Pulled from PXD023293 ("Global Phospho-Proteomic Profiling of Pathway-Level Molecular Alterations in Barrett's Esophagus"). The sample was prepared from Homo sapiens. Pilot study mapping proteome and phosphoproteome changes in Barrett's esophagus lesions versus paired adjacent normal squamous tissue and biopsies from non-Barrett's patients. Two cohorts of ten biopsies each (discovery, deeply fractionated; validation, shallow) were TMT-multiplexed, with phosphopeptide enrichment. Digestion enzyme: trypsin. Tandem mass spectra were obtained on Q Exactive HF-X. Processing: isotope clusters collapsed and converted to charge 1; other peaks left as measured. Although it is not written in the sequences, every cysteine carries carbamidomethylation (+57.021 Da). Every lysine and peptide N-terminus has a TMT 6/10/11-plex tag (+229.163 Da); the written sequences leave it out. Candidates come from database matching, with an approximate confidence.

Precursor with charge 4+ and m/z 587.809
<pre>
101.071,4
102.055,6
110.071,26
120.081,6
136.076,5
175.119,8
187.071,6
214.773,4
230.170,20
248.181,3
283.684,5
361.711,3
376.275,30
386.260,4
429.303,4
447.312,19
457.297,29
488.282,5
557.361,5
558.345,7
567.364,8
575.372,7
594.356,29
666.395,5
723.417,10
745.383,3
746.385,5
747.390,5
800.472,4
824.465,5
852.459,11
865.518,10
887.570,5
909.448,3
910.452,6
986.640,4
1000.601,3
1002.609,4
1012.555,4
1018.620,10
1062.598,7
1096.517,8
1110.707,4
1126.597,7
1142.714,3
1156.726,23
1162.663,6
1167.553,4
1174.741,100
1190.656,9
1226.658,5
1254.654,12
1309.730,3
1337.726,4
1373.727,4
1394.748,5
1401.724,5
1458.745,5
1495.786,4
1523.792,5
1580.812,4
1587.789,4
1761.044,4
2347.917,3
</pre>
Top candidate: YKDM(ox)NQFGEGEQAK (confidence 99%)
Modified residues: oxidation on M4; Theoretical neutral mass: 2347.2087 Da; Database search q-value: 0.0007; Protein: Vigilin (HDLBP, Q00341); Residues the ladder does not order: Y1-D3, G10-E11
Peak labels:
376.275,y1
230.170,whole tag
447.312,y2
1254.654,b6
865.518,b3
1190.656,b6-CH4SO
1062.598,b5-CH4SO
575.372,y3
1126.597,b5
558.345,y3-NH3
120.081,immonium F
102.055,immonium E
557.361,y3-H2O
1394.748,b8-CH4SO
1458.745,b8
1401.724,b7
1226.658,a6
1523.792,b9-CH4SO
136.076,immonium Y
1580.812,b10-CH4SO
101.071,immonium Q
1373.727,a7
1012.555,b4
1337.726,b7-CH4SO
429.303,y2-H2O
1587.789,b9